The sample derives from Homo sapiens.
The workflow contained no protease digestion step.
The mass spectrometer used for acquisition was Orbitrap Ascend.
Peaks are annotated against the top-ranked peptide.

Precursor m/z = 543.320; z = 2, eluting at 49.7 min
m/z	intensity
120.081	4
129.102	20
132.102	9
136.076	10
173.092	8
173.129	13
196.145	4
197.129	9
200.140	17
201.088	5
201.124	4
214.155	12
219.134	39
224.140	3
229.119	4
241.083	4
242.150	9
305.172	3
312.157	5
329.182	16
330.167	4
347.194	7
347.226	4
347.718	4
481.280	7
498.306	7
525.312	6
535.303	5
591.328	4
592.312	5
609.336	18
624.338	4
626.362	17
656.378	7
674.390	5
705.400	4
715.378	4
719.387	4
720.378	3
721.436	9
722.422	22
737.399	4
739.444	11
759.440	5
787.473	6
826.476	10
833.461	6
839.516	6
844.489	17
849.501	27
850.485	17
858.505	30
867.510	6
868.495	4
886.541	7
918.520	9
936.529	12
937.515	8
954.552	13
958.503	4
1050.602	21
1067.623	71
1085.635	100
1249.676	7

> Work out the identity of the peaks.
y1 (132.102); y2 (219.134); y3 (347.194); y7 (844.489); b2 (242.150); b4 (498.306); b5 (626.362); b6 (739.444); b7 (867.510); y2-H2O (201.124); y3-H2O (329.182); y3-NH3 (330.167); y7-H2O (826.476); b2-H2O (224.140); b4-NH3 (481.280); b5-NH3 (609.336); b5-NH3 2+ (305.172); b6-H2O (721.436); b6-NH3 (722.422); b7-H2O (849.501); b7-NH3 (850.485); b8-H2O (936.529); b8-NH3 (937.515); a2 (214.155); a7 (839.516); p (1085.635)

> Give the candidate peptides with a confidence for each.
QLKQQIQSI (confidence 99%)

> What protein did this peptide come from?
NHP2-like protein 1 (SNU13, P55769), residues 111 to 119.

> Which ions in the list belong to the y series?
y1, y2, y3 and y7.

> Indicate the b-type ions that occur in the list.
b2, b4, b5, b6 and b7.